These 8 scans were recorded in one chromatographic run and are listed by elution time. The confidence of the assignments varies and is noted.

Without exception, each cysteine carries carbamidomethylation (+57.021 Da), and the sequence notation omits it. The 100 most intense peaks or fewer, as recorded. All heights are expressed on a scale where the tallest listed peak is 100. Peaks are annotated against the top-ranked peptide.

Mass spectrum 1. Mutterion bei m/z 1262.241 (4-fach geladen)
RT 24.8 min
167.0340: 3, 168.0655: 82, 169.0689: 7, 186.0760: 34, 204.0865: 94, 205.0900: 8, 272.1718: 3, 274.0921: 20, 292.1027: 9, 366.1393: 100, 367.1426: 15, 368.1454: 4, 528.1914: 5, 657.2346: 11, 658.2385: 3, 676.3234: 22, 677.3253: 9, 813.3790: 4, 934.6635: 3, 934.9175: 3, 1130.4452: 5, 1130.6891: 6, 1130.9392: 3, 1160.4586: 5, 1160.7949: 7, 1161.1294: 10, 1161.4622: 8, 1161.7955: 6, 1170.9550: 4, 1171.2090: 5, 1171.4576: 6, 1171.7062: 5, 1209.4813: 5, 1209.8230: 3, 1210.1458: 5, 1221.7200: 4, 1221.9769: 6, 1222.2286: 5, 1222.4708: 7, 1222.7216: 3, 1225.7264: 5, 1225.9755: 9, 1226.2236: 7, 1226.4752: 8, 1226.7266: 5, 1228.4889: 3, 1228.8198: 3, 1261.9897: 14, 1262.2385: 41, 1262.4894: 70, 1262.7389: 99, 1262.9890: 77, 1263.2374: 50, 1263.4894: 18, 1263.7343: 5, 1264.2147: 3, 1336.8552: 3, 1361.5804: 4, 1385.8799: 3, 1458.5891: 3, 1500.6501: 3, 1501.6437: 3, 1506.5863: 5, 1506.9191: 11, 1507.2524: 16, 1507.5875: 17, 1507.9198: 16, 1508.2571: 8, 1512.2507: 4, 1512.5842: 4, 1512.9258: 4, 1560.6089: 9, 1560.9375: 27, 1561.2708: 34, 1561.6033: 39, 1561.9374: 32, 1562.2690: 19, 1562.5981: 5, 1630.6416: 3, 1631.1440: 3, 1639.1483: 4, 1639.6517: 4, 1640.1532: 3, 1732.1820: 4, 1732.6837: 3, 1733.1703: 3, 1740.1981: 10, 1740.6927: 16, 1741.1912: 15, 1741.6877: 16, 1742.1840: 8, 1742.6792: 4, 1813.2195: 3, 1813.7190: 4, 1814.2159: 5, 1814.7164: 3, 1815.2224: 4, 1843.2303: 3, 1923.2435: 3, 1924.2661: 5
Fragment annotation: 272.1718 -> y2; 676.3234 -> y5; 813.3790 -> y6; 1500.6501 -> y12; 168.0655 -> ox HexNAc-2H2O; 186.0760 -> ox HexNAc-H2O; 204.0865 -> ox HexNAc; 366.1393 -> ox HexHexNAc; 528.1914 -> ox Hex2HexNAc; 1160.4586 -> Y1^3+; 1740.1981 -> Y1^2+; 1813.2195 -> Y1+Fuc^2+; 1261.9897 -> precursor^4+; 169.0689 -> ox HexNAc-2H2O isotope; 205.0900 -> ox HexNAc isotope; 367.1426 -> ox HexHexNAc isotope; 368.1454 -> ox HexHexNAc 2nd isotope; 677.3253 -> y5 isotope; 1160.7949 -> Y1^3+ isotope; 1161.1294 -> Y1^3+ 2nd isotope; 1161.4622 -> Y1^3+ 3rd isotope; 1262.2385 -> precursor^4+ isotope; 1262.4894 -> precursor^4+ 2nd isotope; 1262.7389 -> precursor^4+ 3rd isotope; 1501.6437 -> y12 isotope; 1740.6927 -> Y1^2+ isotope; 1741.1912 -> Y1^2+ 2nd isotope; 1741.6877 -> Y1^2+ 3rd isotope; 1813.7190 -> Y1+Fuc^2+ isotope; 1814.2159 -> Y1+Fuc^2+ 2nd isotope; 1814.7164 -> Y1+Fuc^2+ 3rd isotope
Candidate sequences:
- CGPCPAGFTGNGSHCTDVNECNAHPCFPR with an N-glycan of about 1769 Da, composition not settled, taking the precursor as the M+1 isotope peak (0.90)

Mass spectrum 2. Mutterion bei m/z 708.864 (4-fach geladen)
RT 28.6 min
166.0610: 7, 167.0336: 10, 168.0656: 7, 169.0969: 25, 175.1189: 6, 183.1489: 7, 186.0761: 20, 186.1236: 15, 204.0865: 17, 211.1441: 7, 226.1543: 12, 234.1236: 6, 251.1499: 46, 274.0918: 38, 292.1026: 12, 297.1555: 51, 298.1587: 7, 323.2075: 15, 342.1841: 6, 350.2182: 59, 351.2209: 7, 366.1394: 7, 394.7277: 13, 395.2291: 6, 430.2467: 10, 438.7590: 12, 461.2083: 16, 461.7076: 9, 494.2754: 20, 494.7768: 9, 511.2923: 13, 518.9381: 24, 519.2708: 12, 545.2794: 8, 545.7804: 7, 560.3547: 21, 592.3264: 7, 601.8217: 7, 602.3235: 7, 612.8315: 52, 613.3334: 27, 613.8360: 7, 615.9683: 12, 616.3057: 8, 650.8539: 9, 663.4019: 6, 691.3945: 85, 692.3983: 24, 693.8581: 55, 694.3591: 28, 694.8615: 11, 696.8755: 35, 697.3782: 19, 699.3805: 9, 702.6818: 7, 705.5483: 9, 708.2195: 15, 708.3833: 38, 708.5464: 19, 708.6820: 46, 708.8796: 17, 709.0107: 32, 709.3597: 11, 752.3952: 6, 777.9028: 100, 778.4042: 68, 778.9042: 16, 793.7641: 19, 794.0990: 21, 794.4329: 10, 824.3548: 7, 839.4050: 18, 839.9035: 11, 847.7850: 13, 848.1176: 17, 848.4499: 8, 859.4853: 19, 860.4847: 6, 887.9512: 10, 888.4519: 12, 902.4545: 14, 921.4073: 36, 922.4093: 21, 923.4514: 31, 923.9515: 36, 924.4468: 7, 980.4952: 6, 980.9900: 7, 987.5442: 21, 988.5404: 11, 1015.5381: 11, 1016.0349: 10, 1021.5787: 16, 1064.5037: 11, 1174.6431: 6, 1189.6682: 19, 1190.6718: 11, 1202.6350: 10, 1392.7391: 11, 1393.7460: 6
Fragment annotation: 175.1189 -> y1; 602.3235 -> y5; 699.3805 -> y6; 1021.5787 -> y9; 511.2923 -> y9^2+; 1189.6682 -> y11; 251.1499 -> b2; 350.2182 -> b3; 560.3547 -> b5; 691.3945 -> b6; 394.7277 -> b7^2+; 859.4853 -> b8; 430.2467 -> b8^2+; 987.5442 -> b9; 494.2754 -> b9^2+; 650.8539 -> y12-NH3^2+; 663.4019 -> a6; 168.0656 -> ox HexNAc-2H2O; 186.0761 -> ox HexNAc-H2O; 204.0865 -> ox HexNAc; 274.0918 -> ox NeuAc-H2O; 292.1026 -> ox NeuAc; 366.1394 -> ox HexHexNAc; 793.7641 -> Y1^3+; 297.1555 -> internal PAQ; 323.2075 -> internal PPK; 342.1841 -> internal PLM; 298.1587 -> internal PAQ isotope; 351.2209 -> b3 isotope; 395.2291 -> b7^2+ isotope; 494.7768 -> b9^2+ isotope; 692.3983 -> b6 isotope; 794.0990 -> Y1^3+ isotope; 794.4329 -> Y1^3+ 2nd isotope; 860.4847 -> b8 isotope; 988.5404 -> b9 isotope; 1190.6718 -> y11 isotope
Candidate sequences:
- LHVPLMPAQPAPPKPQPTTR, carrying O-linked sugar of composition HexNAc1Hex1NeuAc1 (+656.228 Da) at an undetermined site (0.90)

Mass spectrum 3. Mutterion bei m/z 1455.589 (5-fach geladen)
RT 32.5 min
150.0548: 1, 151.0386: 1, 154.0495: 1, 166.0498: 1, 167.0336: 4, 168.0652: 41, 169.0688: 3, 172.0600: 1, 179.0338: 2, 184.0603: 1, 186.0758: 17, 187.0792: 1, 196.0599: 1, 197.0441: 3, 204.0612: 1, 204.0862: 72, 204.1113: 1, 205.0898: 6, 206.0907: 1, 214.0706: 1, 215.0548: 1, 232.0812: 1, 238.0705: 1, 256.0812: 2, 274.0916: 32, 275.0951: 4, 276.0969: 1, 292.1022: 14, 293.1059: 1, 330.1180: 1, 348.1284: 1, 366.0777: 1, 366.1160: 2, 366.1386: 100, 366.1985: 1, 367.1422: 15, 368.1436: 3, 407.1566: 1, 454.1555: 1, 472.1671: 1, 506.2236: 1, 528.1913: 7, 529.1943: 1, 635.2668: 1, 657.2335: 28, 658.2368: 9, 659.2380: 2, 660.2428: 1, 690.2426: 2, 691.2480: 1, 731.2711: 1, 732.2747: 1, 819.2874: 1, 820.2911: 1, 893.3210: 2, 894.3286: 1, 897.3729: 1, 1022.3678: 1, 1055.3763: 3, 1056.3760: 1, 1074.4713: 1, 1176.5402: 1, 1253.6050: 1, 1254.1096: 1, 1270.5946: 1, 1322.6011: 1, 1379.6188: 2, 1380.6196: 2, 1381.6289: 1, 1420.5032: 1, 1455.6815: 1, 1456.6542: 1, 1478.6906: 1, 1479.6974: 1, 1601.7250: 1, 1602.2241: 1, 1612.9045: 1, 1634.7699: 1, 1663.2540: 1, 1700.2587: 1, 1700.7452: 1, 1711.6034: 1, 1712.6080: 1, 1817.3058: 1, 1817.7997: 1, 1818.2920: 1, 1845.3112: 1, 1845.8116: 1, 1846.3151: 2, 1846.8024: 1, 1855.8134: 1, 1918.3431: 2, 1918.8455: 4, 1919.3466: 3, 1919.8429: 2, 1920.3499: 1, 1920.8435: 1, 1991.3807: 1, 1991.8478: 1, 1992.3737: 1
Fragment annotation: no ion series assigned
Candidate sequences: no reliable match

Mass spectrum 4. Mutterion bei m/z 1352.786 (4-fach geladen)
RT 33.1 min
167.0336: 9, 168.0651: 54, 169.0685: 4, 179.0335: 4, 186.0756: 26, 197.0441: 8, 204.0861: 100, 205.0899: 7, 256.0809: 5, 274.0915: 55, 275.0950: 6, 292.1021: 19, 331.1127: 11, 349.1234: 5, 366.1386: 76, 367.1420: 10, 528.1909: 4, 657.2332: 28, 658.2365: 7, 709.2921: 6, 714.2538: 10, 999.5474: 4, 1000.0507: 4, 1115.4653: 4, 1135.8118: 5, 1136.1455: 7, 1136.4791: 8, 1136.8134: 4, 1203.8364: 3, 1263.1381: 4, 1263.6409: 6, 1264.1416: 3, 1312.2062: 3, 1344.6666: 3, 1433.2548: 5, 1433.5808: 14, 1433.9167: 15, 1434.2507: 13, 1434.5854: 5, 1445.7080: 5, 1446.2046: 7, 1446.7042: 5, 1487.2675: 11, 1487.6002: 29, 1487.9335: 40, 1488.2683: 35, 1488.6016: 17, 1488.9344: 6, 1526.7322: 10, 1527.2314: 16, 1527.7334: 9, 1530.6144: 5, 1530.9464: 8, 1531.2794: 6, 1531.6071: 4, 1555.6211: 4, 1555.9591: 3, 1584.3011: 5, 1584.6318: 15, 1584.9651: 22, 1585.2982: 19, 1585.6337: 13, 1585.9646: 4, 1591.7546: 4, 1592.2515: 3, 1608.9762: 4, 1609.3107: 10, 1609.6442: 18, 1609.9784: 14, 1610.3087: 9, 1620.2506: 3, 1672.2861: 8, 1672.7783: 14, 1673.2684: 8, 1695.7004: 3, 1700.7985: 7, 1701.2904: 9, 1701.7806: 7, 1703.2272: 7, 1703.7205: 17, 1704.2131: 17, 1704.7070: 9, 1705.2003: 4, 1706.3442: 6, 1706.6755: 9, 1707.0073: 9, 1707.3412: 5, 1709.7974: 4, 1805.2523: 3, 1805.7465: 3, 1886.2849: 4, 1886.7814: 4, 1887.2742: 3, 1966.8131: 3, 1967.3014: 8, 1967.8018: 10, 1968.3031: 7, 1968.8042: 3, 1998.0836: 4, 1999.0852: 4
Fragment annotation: 709.2921 -> y6; 1115.4653 -> b11; 168.0651 -> ox HexNAc-2H2O; 186.0756 -> ox HexNAc-H2O; 204.0861 -> ox HexNAc; 274.0915 -> ox NeuAc-H2O; 292.1021 -> ox NeuAc; 366.1386 -> ox HexHexNAc; 528.1909 -> ox Hex2HexNAc; 657.2332 -> ox HexHexNAcNeuAc; 1135.8118 -> Y1^3+; 1703.2272 -> Y1^2+; 1966.8131 -> Y4^2+; 169.0685 -> ox HexNAc-2H2O isotope; 205.0899 -> ox HexNAc isotope; 275.0950 -> ox NeuAc-H2O isotope; 367.1420 -> ox HexHexNAc isotope; 658.2365 -> ox HexHexNAcNeuAc isotope; 1136.1455 -> Y1^3+ isotope; 1136.4791 -> Y1^3+ 2nd isotope; 1136.8134 -> Y1^3+ 3rd isotope; 1703.7205 -> Y1^2+ isotope; 1704.2131 -> Y1^2+ 2nd isotope; 1704.7070 -> Y1^2+ 3rd isotope; 1967.3014 -> Y4^2+ isotope; 1967.8018 -> Y4^2+ 2nd isotope; 1968.3031 -> Y4^2+ 3rd isotope
Candidate sequences:
- GGNSNGALCHFPFLYNNHN(HexNAc4Hex5NeuAc2)YTDCTSEGR picked at isotope +1 (0.90)
Calculated mass: 5406.1142 Da

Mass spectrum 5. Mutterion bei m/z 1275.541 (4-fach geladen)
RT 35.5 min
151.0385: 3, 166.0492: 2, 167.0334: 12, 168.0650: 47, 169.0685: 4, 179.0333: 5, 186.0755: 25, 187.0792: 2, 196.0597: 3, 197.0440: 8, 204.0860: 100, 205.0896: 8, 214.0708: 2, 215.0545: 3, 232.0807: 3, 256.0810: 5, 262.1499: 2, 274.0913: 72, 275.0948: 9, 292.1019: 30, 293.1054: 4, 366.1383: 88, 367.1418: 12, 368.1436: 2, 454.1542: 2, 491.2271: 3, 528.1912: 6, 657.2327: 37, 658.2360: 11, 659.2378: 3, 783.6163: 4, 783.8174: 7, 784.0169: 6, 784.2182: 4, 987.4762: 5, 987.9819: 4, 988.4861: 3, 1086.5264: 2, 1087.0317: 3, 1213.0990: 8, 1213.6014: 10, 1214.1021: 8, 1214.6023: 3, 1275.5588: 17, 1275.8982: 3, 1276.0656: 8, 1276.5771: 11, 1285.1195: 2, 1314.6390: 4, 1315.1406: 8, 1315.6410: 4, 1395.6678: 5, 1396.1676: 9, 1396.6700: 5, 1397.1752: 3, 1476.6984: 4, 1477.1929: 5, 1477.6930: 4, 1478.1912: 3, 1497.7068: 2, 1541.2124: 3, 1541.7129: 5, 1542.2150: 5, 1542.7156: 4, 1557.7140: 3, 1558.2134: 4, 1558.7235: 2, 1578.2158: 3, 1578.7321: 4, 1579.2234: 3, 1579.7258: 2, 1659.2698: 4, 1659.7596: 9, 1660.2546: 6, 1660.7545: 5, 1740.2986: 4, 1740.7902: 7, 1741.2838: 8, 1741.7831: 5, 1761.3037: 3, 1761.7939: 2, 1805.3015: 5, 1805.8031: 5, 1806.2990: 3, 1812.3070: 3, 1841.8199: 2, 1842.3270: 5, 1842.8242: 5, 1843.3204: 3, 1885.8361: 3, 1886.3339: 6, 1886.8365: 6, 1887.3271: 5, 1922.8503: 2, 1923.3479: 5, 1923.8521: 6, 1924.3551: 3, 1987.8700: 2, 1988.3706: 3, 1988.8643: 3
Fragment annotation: no ion series assigned
Candidate sequences: none found

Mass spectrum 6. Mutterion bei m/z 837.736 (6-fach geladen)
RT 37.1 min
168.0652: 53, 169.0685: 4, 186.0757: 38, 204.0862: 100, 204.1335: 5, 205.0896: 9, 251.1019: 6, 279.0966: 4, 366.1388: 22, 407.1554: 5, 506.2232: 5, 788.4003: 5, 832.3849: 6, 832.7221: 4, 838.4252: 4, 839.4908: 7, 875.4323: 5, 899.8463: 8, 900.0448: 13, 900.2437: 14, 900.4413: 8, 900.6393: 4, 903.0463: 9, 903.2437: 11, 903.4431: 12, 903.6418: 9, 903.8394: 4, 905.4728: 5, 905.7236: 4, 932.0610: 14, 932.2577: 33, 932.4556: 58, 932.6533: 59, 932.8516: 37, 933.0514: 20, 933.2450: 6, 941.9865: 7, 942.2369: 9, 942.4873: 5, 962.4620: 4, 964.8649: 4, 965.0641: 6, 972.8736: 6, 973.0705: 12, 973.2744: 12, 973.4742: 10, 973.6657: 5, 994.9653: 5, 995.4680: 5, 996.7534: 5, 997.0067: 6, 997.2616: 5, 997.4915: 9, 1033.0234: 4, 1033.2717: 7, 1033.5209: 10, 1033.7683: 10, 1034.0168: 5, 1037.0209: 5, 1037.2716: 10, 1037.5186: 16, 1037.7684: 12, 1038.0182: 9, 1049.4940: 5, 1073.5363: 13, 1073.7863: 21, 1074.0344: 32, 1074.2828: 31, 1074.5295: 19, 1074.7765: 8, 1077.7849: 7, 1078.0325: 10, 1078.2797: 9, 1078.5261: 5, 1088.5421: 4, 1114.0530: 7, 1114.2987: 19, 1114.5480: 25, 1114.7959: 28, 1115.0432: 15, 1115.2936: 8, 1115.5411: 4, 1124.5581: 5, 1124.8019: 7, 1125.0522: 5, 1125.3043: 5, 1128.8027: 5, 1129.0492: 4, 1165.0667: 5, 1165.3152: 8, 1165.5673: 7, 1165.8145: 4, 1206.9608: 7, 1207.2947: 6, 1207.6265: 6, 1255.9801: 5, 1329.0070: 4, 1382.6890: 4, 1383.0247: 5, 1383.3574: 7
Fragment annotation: 204.1335 -> y2; 997.4915 -> y8; 168.0652 -> ox HexNAc-2H2O; 186.0757 -> ox HexNAc-H2O; 204.0862 -> ox HexNAc; 366.1388 -> ox HexHexNAc; 1037.0209 -> Y4^4+; 169.0685 -> ox HexNAc-2H2O isotope; 205.0896 -> ox HexNAc isotope; 1037.2716 -> Y4^4+ isotope; 1037.5186 -> Y4^4+ 2nd isotope; 1037.7684 -> Y4^4+ 3rd isotope
Candidate sequences:
- TKPREEQFN(HexNAc4Hex4Fuc1)STFRVVSVLTVVHQDWLNGK (0.90)
Calculated mass: 5020.3711 Da

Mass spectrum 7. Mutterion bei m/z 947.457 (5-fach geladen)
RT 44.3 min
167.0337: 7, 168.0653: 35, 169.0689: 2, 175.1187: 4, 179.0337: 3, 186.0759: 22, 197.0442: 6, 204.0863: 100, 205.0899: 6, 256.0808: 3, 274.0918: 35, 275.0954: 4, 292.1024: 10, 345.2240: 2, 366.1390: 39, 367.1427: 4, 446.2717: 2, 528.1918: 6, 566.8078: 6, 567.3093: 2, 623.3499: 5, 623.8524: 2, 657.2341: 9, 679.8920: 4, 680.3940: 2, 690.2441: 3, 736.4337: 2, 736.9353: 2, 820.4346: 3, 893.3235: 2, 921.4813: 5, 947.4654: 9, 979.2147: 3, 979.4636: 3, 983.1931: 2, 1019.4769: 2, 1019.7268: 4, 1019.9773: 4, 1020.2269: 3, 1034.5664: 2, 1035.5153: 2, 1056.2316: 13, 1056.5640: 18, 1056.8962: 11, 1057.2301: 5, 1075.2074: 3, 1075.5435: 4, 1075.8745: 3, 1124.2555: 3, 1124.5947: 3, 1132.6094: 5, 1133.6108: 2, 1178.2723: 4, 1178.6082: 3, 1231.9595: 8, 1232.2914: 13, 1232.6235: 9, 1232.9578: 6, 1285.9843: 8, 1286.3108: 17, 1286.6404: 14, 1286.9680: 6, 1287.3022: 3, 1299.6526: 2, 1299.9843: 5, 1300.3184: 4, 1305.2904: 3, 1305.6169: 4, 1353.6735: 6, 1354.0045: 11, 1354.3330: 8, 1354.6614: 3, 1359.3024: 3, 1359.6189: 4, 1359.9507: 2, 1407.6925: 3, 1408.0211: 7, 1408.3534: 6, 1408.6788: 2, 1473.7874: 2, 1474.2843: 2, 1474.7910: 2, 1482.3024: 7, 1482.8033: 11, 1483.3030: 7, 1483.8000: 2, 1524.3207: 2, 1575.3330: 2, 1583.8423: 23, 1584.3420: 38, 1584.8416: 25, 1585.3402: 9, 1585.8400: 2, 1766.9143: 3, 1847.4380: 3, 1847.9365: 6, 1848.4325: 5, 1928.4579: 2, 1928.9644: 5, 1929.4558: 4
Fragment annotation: 175.1187 -> y1; 345.2240 -> y3; 446.2717 -> y4; 820.4346 -> y7; 921.4813 -> y8; 1034.5664 -> y9; 1132.6094 -> b10; 566.8078 -> b10^2+; 623.3499 -> b11^2+; 679.8920 -> b12^2+; 736.4337 -> b13^2+; 168.0653 -> ox HexNAc-2H2O; 186.0759 -> ox HexNAc-H2O; 204.0863 -> ox HexNAc; 366.1390 -> ox HexHexNAc; 528.1918 -> ox Hex2HexNAc; 1056.2316 -> Y1^3+; 1231.9595 -> Y4^3+; 1285.9843 -> Y5^3+; 1482.3024 -> Y0^2+; 1583.8423 -> Y1^2+; 1847.4380 -> Y4^2+; 1928.4579 -> Y5^2+; 169.0689 -> ox HexNAc-2H2O isotope; 205.0899 -> ox HexNAc isotope; 367.1427 -> ox HexHexNAc isotope; 567.3093 -> b10^2+ isotope; 623.8524 -> b11^2+ isotope; 680.3940 -> b12^2+ isotope; 736.9353 -> b13^2+ isotope; 1056.5640 -> Y1^3+ isotope; 1056.8962 -> Y1^3+ 2nd isotope; 1057.2301 -> Y1^3+ 3rd isotope; 1133.6108 -> b10 isotope; 1232.2914 -> Y4^3+ isotope; 1232.6235 -> Y4^3+ 2nd isotope; 1232.9578 -> Y4^3+ 3rd isotope; 1286.3108 -> Y5^3+ isotope; 1286.6404 -> Y5^3+ 2nd isotope; 1286.9680 -> Y5^3+ 3rd isotope; 1482.8033 -> Y0^2+ isotope; 1483.3030 -> Y0^2+ 2nd isotope; 1483.8000 -> Y0^2+ 3rd isotope; 1584.3420 -> Y1^2+ isotope; 1584.8416 -> Y1^2+ 2nd isotope; 1585.3402 -> Y1^2+ 3rd isotope; 1847.9365 -> Y4^2+ isotope; 1848.4325 -> Y4^2+ 2nd isotope; 1928.9644 -> Y5^2+ isotope; 1929.4558 -> Y5^2+ 2nd isotope
Candidate sequences:
- LSLHRPALEDLLLGSEANLTCTLTGLR, glycosylated (about 1769 Da of glycan, composition uncertain), taking the precursor as the M+1 isotope peak (0.90)

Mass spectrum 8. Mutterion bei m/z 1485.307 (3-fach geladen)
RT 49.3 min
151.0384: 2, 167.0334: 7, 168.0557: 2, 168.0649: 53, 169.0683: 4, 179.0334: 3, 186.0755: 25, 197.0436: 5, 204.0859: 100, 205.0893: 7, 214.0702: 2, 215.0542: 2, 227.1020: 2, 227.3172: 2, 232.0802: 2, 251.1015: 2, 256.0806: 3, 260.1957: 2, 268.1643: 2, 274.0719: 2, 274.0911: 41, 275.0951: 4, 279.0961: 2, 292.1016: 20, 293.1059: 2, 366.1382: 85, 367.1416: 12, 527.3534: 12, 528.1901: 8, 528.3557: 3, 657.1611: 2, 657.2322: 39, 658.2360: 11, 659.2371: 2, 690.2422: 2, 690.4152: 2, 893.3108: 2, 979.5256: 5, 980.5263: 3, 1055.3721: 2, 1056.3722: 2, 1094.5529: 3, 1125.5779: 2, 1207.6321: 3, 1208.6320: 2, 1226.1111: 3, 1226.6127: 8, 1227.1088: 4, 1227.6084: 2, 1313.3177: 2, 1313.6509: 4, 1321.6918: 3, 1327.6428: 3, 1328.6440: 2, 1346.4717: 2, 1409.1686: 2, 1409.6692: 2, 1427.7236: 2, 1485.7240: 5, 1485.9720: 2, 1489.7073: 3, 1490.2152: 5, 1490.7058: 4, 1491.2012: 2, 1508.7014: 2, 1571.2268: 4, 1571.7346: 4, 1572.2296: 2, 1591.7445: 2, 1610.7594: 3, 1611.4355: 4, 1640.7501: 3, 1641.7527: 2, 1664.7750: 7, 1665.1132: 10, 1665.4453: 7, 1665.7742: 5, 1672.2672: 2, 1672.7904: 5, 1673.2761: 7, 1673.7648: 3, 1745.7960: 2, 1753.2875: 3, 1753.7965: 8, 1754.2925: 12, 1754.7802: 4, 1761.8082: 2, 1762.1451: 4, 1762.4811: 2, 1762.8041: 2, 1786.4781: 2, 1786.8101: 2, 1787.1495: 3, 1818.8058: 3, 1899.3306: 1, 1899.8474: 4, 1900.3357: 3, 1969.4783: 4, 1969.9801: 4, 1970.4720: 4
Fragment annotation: 260.1957 -> y2; 527.3534 -> y5; 690.4152 -> y6; 979.5256 -> y9; 1094.5529 -> y10; 1207.6321 -> y11; 168.0649 -> ox HexNAc-2H2O; 186.0755 -> ox HexNAc-H2O; 204.0859 -> ox HexNAc; 274.0911 -> ox NeuAc-H2O; 292.1016 -> ox NeuAc; 366.1382 -> ox HexHexNAc; 528.1901 -> ox Hex2HexNAc; 657.2322 -> ox HexHexNAcNeuAc; 1226.1111 -> Y1^2+; 1327.6428 -> Y2^2+; 1489.7073 -> Y4^2+; 268.1643 -> internal PGI; 169.0683 -> ox HexNAc-2H2O isotope; 205.0893 -> ox HexNAc isotope; 275.0951 -> ox NeuAc-H2O isotope; 293.1059 -> ox NeuAc isotope; 367.1416 -> ox HexHexNAc isotope; 528.3557 -> y5 isotope; 658.2360 -> ox HexHexNAcNeuAc isotope; 659.2371 -> ox HexHexNAcNeuAc 2nd isotope; 980.5263 -> y9 isotope; 1208.6320 -> y11 isotope; 1226.6127 -> Y1^2+ isotope; 1227.1088 -> Y1^2+ 2nd isotope; 1227.6084 -> Y1^2+ 3rd isotope; 1490.2152 -> Y4^2+ isotope; 1490.7058 -> Y4^2+ 2nd isotope; 1491.2012 -> Y4^2+ 3rd isotope
Candidate sequences:
- AFITN(HexNAc4Hex5NeuAc2)FSM(ox)IIDGMTYPGIIK picked at isotope +1 (0.90)
Calculated mass: 4451.9044 Da

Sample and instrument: The sample: material: plasma. The protein sample was treated with trypsin for digestion. MS2 fragmentation method: HCD.